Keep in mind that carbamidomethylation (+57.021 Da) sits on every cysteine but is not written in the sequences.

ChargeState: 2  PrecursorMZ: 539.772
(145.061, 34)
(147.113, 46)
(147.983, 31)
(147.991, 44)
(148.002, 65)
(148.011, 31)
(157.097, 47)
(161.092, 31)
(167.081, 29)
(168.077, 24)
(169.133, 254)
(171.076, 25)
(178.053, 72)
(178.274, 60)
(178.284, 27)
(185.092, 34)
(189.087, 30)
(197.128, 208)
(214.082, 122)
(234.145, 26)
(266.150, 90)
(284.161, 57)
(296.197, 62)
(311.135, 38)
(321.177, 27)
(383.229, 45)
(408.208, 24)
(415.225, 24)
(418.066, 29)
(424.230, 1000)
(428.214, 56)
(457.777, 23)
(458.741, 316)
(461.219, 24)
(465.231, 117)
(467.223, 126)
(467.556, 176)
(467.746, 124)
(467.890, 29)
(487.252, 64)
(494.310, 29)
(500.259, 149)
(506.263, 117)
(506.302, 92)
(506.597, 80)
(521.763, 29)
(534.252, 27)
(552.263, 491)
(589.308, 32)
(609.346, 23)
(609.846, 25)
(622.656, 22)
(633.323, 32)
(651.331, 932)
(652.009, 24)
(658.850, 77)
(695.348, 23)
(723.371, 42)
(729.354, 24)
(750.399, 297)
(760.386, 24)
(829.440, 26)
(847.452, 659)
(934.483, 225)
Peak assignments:
* 147.113 = y1 +K
* 234.145 = y2 +S
* 321.177 = y3 +S
* 408.208 = y4 +S
* 465.231 = y5 +G
* 552.263 = y6 +S
* 651.331 = y7 +V
* 750.399 = y8 +V
* 847.452 = y9 +P
* 424.230 = y9 2+
* 934.483 = y10 +S
* 467.746 = y10 2+
* 145.061 = b1 +[Carbamyl]-T
* 428.214 = b4 +SPV
* 534.252 = y6-H2O
* 633.323 = y7-H2O
* 829.440 = y9-H2O
* 415.225 = y9-H2O 2+
* 458.741 = y10-H2O 2+
* 214.082 = b2-H2O
* 311.135 = b3-H2O
* 157.097 = SP-CO internal
* 167.081 = SP-H2O internal
* 169.133 = PV-CO internal
* 185.092 = SP internal
* 197.128 = PV internal
* 266.150 = SPV-H2O internal
* 284.161 = SPV internal
* 296.197 = PVV internal
* 383.229 = SPVV internal
Leading candidate: [Carbamyl]-TSPVVSGSSSK
How sure: very likely
Modifications: carbamylation on the N-terminus
Explained intensity: 76%
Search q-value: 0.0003
Protein's organism: Homo sapiens
Observed mass: 1077.529 Da

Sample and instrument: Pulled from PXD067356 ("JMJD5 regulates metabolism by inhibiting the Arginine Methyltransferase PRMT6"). Species listed for the study: Homo sapiens and Mus musculus. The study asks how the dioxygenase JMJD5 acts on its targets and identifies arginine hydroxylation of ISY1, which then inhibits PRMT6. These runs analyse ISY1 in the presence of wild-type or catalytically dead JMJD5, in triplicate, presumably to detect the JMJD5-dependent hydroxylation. Cleaved with trypsin. MS2 spectra: HCD, acquired on Orbitrap Fusion Lumos.